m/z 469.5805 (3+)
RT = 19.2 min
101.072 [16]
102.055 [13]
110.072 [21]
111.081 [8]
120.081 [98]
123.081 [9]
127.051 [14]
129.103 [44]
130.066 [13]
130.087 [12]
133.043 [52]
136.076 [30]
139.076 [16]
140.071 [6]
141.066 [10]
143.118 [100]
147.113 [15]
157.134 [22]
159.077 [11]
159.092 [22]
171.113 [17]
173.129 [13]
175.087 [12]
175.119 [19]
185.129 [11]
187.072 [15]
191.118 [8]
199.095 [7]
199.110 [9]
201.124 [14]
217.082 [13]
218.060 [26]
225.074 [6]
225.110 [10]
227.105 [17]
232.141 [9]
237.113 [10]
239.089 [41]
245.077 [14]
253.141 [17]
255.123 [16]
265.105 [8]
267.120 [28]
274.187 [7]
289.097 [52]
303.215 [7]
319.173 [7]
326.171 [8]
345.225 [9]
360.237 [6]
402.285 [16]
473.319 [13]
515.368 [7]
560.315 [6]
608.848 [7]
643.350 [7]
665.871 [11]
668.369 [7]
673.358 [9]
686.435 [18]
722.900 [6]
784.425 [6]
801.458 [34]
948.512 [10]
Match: GLC(cam)GAFN(deam)GNIVRK (0.95)
Mods: carbamidomethylation on C3 and deamidation on N7; Intensity explained: 43%; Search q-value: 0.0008; Source protein: ATP synthase gamma chain (atpG, A0A0K2G6Y5); Location: 86-98; Taxon: Nitrospira moscoviensis
Fragment assignments:
| m/z | ion |
|---|---|
| 147.113 | y(1)+ |
| 303.215 | y(2)+ |
| 402.285 | y(3)+ |
| 515.368 | y(4)+ |
| 686.435 | y(6)+ |
| 801.458 | y(7)+ |
| 171.113 | b(2)+ |
| 129.103 | y(1)-H2O+ |
| 130.087 | y(1)-NH3+ |
| 784.425 | y(7)-NH3+ |
| 143.118 | a(2)+ |
| 289.097 | int(C(cam)GA) |
| 120.081 | imm. F |
| 133.043 | imm. C(cam) |

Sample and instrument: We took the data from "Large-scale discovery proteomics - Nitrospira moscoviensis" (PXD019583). The sample material stems from Nitrospira moscoviensis. The protease here was trypsin. The instrument in this experiment was Q Exactive.